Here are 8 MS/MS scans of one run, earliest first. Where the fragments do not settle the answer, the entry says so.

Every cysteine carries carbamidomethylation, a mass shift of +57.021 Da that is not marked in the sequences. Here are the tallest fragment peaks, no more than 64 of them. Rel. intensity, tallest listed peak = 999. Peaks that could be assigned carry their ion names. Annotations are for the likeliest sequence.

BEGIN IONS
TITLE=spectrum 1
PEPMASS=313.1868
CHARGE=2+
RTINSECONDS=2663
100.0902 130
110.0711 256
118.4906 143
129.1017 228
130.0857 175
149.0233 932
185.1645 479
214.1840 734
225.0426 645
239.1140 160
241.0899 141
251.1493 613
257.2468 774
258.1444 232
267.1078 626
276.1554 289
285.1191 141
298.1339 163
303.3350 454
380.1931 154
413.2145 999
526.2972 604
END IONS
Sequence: unassigned
Neutral mass: 624.359 Da

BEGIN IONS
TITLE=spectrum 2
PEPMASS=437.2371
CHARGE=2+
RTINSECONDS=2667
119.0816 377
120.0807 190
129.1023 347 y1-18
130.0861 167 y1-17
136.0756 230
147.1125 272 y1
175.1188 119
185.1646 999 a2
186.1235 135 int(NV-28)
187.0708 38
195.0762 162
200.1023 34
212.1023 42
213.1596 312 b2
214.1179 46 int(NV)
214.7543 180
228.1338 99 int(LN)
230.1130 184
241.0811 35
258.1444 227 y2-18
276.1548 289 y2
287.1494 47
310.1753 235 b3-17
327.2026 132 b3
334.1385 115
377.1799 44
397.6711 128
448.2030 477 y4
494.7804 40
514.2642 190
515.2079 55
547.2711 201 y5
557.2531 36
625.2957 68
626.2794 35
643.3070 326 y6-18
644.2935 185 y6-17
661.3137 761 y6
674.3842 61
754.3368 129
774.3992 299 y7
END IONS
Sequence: VLNVGDEK
Assignment confidence: 95%
Neutral mass: 872.460 Da

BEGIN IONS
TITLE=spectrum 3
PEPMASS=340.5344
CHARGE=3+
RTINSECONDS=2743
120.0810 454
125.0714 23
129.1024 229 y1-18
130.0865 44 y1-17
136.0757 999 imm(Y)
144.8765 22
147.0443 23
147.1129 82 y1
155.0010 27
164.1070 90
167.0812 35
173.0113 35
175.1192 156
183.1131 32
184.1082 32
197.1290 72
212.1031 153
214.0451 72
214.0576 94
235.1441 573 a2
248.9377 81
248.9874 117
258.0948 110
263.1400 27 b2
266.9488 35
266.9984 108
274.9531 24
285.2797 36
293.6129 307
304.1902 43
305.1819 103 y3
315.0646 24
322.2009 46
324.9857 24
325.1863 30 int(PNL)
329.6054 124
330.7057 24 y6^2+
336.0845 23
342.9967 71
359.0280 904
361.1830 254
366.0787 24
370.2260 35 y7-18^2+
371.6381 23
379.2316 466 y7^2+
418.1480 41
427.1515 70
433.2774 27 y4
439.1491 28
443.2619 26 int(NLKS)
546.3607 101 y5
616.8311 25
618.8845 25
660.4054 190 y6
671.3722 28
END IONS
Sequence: YVPNLKSAK
Assignment confidence: 95%
Neutral mass: 1018.581 Da

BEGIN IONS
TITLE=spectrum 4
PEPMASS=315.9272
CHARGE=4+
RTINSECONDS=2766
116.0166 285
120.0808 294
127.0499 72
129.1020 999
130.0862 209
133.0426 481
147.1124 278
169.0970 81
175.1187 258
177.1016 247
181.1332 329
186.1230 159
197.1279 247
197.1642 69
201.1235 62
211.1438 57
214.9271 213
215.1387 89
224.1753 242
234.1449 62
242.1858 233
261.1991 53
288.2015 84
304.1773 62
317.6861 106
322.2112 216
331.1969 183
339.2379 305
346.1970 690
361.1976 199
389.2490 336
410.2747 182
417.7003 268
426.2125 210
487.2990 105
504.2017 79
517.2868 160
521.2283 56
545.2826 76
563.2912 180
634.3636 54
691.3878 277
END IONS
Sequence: no peptide assigned
Neutral mass: 1259.680 Da

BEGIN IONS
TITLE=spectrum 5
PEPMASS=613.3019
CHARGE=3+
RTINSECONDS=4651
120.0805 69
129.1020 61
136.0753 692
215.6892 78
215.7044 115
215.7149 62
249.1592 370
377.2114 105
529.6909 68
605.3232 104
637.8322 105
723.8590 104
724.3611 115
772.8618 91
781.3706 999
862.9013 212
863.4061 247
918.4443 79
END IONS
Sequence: unidentified
Neutral mass: 1836.884 Da

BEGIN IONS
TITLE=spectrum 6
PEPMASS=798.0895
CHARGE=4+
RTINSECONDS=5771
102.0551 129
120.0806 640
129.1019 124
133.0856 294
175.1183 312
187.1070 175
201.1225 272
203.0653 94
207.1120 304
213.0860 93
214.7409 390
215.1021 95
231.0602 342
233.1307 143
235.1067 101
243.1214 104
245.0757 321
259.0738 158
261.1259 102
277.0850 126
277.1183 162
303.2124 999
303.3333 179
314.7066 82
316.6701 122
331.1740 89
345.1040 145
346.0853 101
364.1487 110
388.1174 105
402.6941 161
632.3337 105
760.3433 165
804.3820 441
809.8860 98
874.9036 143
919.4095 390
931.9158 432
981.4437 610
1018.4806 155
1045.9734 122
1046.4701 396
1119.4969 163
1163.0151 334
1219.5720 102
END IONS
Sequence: no confident match
Neutral mass: 3188.329 Da

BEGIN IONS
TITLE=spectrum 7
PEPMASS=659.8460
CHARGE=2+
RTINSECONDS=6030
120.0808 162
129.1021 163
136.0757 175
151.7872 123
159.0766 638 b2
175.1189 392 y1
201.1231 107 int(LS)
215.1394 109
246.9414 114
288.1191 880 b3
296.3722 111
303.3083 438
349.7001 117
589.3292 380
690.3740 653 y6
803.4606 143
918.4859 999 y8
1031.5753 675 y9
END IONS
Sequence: SAELVEELSSVR
Assignment confidence: 90%
Neutral mass: 1317.677 Da

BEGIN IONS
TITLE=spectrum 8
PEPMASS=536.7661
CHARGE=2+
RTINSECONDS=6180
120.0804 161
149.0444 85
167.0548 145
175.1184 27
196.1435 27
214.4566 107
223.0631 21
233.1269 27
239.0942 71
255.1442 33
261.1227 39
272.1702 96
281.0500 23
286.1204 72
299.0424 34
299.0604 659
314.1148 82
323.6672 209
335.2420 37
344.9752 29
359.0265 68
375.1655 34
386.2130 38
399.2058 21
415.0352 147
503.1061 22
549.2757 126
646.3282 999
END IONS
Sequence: unassigned
Neutral mass: 1071.518 Da

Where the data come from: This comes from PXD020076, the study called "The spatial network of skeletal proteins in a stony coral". The sample material stems from Stylophora pistillata. The sample: material: skeleton (cleaned skeletal powder); treatment: BS3 cross-linking; extract: EDTA-soluble skeletal organic matrix. Digestion enzyme: trypsin. Mass spectrometer used: Q Exactive HF.